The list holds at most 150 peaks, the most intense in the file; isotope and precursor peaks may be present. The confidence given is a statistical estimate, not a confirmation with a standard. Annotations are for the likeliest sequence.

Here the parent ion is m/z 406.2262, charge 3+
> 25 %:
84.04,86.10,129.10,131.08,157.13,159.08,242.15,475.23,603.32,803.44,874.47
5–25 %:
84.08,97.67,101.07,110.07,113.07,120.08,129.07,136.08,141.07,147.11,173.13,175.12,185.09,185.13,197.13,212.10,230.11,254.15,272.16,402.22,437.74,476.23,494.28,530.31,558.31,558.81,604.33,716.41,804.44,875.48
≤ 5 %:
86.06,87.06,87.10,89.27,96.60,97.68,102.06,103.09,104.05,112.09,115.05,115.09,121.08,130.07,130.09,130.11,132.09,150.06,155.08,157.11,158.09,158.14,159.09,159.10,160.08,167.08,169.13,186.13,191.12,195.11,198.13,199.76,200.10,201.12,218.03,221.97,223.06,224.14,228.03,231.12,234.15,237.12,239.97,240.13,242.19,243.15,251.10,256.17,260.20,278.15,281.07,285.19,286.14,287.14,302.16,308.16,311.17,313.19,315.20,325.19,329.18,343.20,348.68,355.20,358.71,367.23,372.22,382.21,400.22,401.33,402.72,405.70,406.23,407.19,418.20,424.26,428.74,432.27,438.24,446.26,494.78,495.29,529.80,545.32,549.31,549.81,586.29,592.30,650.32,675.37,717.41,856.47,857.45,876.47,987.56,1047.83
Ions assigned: imm(E-H2O) = 84.04; imm(K-NH3) = 84.08; imm(L/I) = 86.10; imm(N) = 87.06; imm(L/I) isotope = 87.10; internal GA-CO = 101.07; imm(E) = 102.06; imm(R-NH3) = 112.09; internal GA = 129.07; a2 = 131.08; a2 isotope = 132.09; b2-H2O = 141.07; y1-H2O = 157.11; internal AL-CO = 157.13; y1-NH3 = 158.09; internal AL-CO isotope = 158.14; b2 = 159.08; b2 isotope = 160.08; internal SL-CO = 173.13; y1 = 175.12; internal AL = 185.13; internal AL isotope = 186.13; internal SL = 201.12; b3-H2O = 212.10; b3 = 230.11; b3 isotope = 231.12; internal GAL = 242.15; internal LK = 242.19; internal GAL isotope = 243.15; internal LAS-H2O = 254.15; internal ALA = 256.17; internal LAS = 272.16; y2-NH3 = 287.14; y5 2+ = 302.16; internal GALA = 313.19; a4 = 315.20; b4-H2O = 325.19; b4 = 343.20; y6 2+ = 358.71; y7 2+ = 402.22; y7 2+ isotope = 402.72; prec 3+ = 406.23; y3 = 418.20; y8-H2O 2+ = 428.74; y8 2+ = 437.74; y8 2+ isotope = 438.24; y4 = 475.23; y4 isotope = 476.23; y9 2+ = 494.28; y9 2+ isotope = 494.78; y9 2+ 2nd isotope = 495.29; y10 2+ = 529.80; y11-H2O 2+ = 549.31; y11-H2O 2+ isotope = 549.81; y11 2+ = 558.31; y11 2+ isotope = 558.81; y5-NH3 = 586.29; y5 = 603.32; y5 isotope = 604.33; y6 = 716.41; y6 isotope = 717.41; y7 = 803.44; y7 isotope = 804.44; y8-H2O = 856.47; y8-NH3 = 857.45; y8 = 874.47; y8 isotope = 875.48; y9 = 987.56
Shortlist:
#1 TGALASLKGNER [almost certain, 99%]
Theoretical neutral mass: 1215.6571 Da | Precursor error: -0.3 ppm | Explained intensity: 76% | Backbone bonds with an ion: 10 of 11 | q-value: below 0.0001 | Measured neutral mass: 1215.657 Da

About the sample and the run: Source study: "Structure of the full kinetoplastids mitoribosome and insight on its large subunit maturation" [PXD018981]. Species listed for the study: Leishmania tarentolae and Trypanosoma cruzi cruzi. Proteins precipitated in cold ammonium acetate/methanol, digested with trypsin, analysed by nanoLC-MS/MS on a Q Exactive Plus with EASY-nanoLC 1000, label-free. The protein sample was treated with trypsin for digestion. The fragmentation method was HCD.